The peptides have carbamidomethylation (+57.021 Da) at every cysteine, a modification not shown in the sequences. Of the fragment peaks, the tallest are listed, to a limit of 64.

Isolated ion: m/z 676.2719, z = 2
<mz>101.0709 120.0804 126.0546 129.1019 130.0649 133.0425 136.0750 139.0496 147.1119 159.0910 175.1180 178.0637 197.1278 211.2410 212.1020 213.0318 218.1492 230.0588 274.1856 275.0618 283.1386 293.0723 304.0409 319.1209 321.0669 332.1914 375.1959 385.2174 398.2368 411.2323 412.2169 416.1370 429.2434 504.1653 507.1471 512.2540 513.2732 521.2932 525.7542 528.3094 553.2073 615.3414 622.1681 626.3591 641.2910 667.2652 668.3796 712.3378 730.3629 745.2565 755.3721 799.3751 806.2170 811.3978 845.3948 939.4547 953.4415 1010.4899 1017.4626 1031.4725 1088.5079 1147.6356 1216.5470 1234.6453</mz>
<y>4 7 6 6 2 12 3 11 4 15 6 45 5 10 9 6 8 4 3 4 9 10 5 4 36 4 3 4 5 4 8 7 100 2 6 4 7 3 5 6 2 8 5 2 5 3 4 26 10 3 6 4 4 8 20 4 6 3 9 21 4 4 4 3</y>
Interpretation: CCWDDSVPNAK
Conf.: confident, 99%
Modified residues: only the fixed ones | Termini: one end was not made by the enzyme
Peak identities: y1-H2O = 129.1019; a1 = 133.0425; y1 = 147.1119; immonium W = 159.0910; int(VP) = 197.1278; int(PN) = 212.1020; y2 = 218.1492; int(PNA) = 283.1386; a2 = 293.0723; b2 = 321.0669; y3 = 332.1914; y4-H2O = 411.2323; y4-NH3 = 412.2169; y4 = 429.2434; b3 = 507.1471; y5 = 528.3094; y6 = 615.3414; b4 = 622.1681; p-H2O 2+ = 667.2652; y7 = 730.3629; b6-H2O = 806.2170; y8 = 845.3948; y9 = 1031.4725

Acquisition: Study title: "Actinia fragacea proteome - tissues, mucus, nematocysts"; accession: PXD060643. In terms of species, the sample is from Actinia fragacea. Experimental condition: extract: SDT buffer protein extract, trypsin digest. Proteolysis was carried out with trypsin. MS2 spectra: HCD, acquired on Q Exactive HF.